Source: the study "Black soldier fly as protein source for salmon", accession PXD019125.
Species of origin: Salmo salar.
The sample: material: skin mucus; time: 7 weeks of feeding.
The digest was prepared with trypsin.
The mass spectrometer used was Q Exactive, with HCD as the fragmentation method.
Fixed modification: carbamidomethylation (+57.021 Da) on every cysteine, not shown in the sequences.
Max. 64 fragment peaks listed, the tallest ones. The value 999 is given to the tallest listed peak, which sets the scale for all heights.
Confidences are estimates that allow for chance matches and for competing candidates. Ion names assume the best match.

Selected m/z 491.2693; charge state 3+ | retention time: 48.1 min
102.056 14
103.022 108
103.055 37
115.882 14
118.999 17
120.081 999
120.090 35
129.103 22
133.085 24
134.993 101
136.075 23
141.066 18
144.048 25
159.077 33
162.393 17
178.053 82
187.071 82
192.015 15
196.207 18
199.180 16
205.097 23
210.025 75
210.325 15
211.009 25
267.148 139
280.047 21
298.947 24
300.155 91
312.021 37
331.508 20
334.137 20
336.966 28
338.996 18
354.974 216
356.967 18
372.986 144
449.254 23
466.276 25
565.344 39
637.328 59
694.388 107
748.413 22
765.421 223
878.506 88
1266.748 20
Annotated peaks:
imm F 120.081
y6 765.421
a2 267.148
y5 694.388
internal GEL 300.155
y7 878.506
internal GE 187.071
y4 565.344
internal GE-CO 159.077
y3 466.276
imm Y 136.075
internal FG 205.097
y3-NH3 449.254
y1-H2O 129.103
internal FGE 334.137
imm E 102.056
Best match: FFGELLAEVYRK
Reliability: 0.90
Not ruled out: none
Modified residues: none
Molecular formula: C71H106N16O18
Monoisotopic mass: 1470.7871 Da
Error: -0.7 ppm
Share of listed intensity explained: 61%
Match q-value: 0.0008